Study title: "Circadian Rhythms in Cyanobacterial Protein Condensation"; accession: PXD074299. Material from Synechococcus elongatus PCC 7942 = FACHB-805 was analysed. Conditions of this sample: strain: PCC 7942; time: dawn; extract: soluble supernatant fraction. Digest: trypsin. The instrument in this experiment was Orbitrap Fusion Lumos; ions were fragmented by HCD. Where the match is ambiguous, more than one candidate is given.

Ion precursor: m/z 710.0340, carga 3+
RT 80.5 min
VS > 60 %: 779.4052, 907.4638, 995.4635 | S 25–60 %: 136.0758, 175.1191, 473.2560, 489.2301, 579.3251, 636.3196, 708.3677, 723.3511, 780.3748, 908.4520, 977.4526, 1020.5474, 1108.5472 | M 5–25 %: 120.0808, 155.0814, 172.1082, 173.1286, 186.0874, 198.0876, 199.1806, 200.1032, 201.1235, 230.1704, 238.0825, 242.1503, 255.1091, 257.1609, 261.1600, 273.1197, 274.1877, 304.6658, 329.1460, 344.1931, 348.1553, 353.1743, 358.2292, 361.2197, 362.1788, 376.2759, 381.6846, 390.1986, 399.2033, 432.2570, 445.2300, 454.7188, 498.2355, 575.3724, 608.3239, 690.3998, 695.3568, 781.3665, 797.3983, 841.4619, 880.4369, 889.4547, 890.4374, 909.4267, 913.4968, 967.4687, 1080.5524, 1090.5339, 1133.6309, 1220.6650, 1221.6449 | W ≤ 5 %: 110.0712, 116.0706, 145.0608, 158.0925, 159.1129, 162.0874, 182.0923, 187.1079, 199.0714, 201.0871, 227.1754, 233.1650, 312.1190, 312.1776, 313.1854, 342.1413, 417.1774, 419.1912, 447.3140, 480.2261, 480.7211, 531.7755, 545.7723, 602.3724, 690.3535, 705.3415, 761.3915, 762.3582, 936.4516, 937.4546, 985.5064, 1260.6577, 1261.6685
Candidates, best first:
  [+229.1629]-QDYSGQSLIQAEFASVR (confidence 0.99)
Chemical formula: C90[13C]4H147N24[15N]O31
Precursor mass error: +0.1 ppm
Explained intensity: 76%
Neutral mass: 2127.080 Da
Order not shown by the fragments: none
Fragment ions: 175.1191 y1, 274.1877 y2, 361.2197 y3, 432.2570 y4, 579.3251 y5, 708.3677 y6, 779.4052 y7, 907.4638 y8, 1020.5474 y9, 1133.6309 y10, 1220.6650 y11, 358.2292 b1, 473.2560 b2, 636.3196 b3, 723.3511 b4, 780.3748 b5, 995.4635 b7, 1108.5472 b8, 158.0925 y1-NH3, 257.1609 y2-NH3, 344.1931 y3-NH3, 172.1082 y3-H2O++, 690.3535 y6-H2O, 761.3915 y7-H2O, 889.4547 y8-H2O, 445.2300 y8-H2O++, 705.3415 b4-H2O, 762.3582 b5-H2O, 977.4526 b7-H2O, 1090.5339 b8-H2O, 608.3239 a3, 695.3568 a4, 967.4687 a7, 1080.5524 a8, 145.0608 int SG, 159.1129 int SV-CO, 173.1286 int SL-CO, 186.0874 int GQ, 187.1079 int SV, 199.1806 int LI-CO, 200.1032 int QA, 201.0871 int AE, 201.1235 int SL, 227.1754 int LI, 242.1503 int IQ, 255.1091 int SGQ-H2O, 273.1197 int SGQ, 313.1854 int IQA, 329.1460 int QAE, 348.1553 int AEF, 419.1912 int AEFA, 120.0808 F immonium, 136.0758 Y immonium, 230.1704 cleaved tag, 781.3665 b5 M+1, 908.4520 y8 M+1